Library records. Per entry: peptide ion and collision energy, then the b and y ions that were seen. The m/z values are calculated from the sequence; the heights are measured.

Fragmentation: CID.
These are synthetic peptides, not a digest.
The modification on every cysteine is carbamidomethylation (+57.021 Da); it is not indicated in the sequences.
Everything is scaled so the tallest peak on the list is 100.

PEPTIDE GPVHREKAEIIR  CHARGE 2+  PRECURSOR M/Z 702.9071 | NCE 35
401.287:100 y3
1004.527:96 b9
858.504:93 y7
615.851:78 b11 2+
729.462:78 y6
1230.695:78 b11
676.353:74 b6
559.309:70 b10 2+
601.367:52 y5
674.396:52 y11 2+
576.336:44 y9 2+
625.870:33 y10 2+
1117.611:30 b10
547.310:26 b5
391.209:19 b4
402.727:15 b7 2+
804.448:15 b7
875.485:11 b8
254.150:7 b3
288.203:7 y2
502.767:7 b9 2+
507.806:7 y8 2+
530.330:7 y4
1014.605:7 y8
1250.733:4 y10

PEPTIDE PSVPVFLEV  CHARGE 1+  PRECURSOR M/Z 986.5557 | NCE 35
703.403:100 y6
869.477:29 b8
740.434:18 b7
627.350:12 b6
802.471:12 y7
480.282:7 b5
507.281:4 y4
381.213:1 b4

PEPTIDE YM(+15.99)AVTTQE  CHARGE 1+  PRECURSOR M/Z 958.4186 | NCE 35
811.365:100 b7
481.212:56 b4
478.214:43 y4
683.307:40 b6
648.320:33 y6
582.259:30 b5
382.143:28 b3
577.283:17 y5
311.106:15 b2
276.119:3 y2
377.167:3 y3
795.355:2 y7

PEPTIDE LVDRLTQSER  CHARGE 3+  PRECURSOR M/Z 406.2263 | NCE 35
502.760:100 y8 2+
552.294:19 y9 2+
213.160:7 b2
391.194:7 y3
367.196:5 y6 2+
328.187:3 b3
349.713:3 b6 2+
445.246:3 y7 2+
519.252:3 y4
175.119:2 y1
484.288:2 b4
299.190:1 b5 2+
597.372:1 b5